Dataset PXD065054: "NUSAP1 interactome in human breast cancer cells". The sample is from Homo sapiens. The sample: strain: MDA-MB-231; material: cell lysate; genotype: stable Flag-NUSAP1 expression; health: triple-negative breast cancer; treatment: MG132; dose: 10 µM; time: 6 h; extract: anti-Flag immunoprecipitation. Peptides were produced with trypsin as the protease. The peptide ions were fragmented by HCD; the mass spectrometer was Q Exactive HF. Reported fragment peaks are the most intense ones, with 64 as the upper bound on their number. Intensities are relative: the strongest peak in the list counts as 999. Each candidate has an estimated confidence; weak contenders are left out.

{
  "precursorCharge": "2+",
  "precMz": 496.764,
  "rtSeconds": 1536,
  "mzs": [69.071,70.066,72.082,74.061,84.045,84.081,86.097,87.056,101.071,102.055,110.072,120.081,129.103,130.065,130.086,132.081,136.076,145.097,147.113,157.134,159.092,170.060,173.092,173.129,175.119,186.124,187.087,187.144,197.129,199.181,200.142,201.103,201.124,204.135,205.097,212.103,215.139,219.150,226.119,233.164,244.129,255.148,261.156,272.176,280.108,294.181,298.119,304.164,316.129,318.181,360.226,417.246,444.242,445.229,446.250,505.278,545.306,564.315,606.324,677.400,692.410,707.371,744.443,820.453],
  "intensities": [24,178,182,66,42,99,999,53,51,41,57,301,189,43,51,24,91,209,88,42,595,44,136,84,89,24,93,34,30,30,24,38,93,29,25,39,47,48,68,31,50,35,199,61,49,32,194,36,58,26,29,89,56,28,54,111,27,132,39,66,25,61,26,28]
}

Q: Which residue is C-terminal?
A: Lysine [K].

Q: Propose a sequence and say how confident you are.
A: (ac)-SWLFGVNK, probability 0.99

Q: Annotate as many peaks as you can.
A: 72.082 is Imm-V; 84.081 is Imm-K-17; 86.097 is Imm-L/I; 87.056 is Imm-N; 102.055 is a1; 120.081 is Imm-F; 129.103 is y1-18; 130.086 is y1-17; 147.113 is y1; 159.092 is Imm-W; 205.097 is int(FG); 244.129 is y2-17; 261.156 is y2; 298.119 is b2-18; 304.164 is int(FGV); 316.129 is b2; 318.181 is int(LFG); 360.226 is y3; 417.246 is y4; 564.315 is y5; 677.400 is y6
Likely co-fragmented peptide: TAITTPNFK (2+, m/z 496.77): 173.092 is b2; 294.181 is y2; 505.278 is y4; 606.324 is y5; 707.371 is y6; 820.453 is y7